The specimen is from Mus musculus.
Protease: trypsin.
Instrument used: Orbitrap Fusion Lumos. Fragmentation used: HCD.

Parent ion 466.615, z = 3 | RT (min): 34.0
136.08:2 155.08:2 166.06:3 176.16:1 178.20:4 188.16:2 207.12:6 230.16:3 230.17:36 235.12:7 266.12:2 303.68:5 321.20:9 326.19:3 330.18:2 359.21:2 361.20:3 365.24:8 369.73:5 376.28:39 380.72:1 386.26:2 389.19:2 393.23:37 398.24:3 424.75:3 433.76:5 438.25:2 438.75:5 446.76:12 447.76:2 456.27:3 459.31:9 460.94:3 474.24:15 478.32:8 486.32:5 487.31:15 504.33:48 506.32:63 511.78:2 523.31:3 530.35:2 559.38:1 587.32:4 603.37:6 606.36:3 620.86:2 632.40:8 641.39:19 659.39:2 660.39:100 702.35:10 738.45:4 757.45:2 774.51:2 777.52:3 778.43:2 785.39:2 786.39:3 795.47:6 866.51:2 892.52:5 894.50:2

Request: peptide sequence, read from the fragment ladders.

Precursor at m/z 466.615 and 3+, hence neutral mass 1396.823 Da.

From the C-terminus, the y series, with water plus one proton (19.018) as its origin:
y1 376.28: +357.26 = K(+229.16)
y2 504.33: +128.05 = Q
y3 641.39: +137.06 = H
y4 738.45: +97.06 = P
y5 795.47: +57.02 = G
y6 892.52: +97.05 = P
Difference between MH+ and the last y ion: 505.31 = a gap that could be L/I + Y, after taking off the terminal +229.16

Start at 1.007 (a proton) and follow the b series from the N-terminus:
b1 393.23: +392.22 = Y with the terminal +229.16
b2 506.32: +113.09 = L/I
b3 603.37: +97.05 = P
b4 660.39: +57.02 = G
b5 757.45: +97.06 = P
b6 894.50: +137.05 = H
How far from the last b ion to MH+ minus water? 485.32 = a gap that could be K(+229.16) + Q

The spectrum is assigned to [+229.1629]-YLPGPHQK[+229.1629], calculated mass 1396.823 Da. The ladders do not distinguish L from I.

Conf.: almost certain, 99%
Peak labels:
m/z 136.08: imm Y
m/z 155.08: int. PG
m/z 207.12: int. PH-CO
m/z 230.17: cleaved tag
m/z 235.12: int. PH
m/z 266.12: int. HQ
m/z 321.20: y3++
m/z 365.24: a1
m/z 369.73: y4++
m/z 376.28: y1
m/z 389.19: int. PGPH
m/z 393.23: b1
m/z 398.24: y5++
m/z 438.25: y6-NH3++
m/z 438.75: b6-H2O++
m/z 446.76: y6++
m/z 447.76: b6++
m/z 460.94: prec-NH3+++
m/z 478.32: a2
m/z 486.32: y2-H2O
m/z 487.31: y2-NH3
m/z 504.33: y2
m/z 506.32: b2
m/z 511.78: b7++
m/z 603.37: b3
m/z 632.40: a4
m/z 641.39: y3
m/z 660.39: b4
m/z 738.45: y4
m/z 757.45: b5
m/z 778.43: y5-NH3
m/z 795.47: y5
m/z 866.51: a6
m/z 892.52: y6
m/z 894.50: b6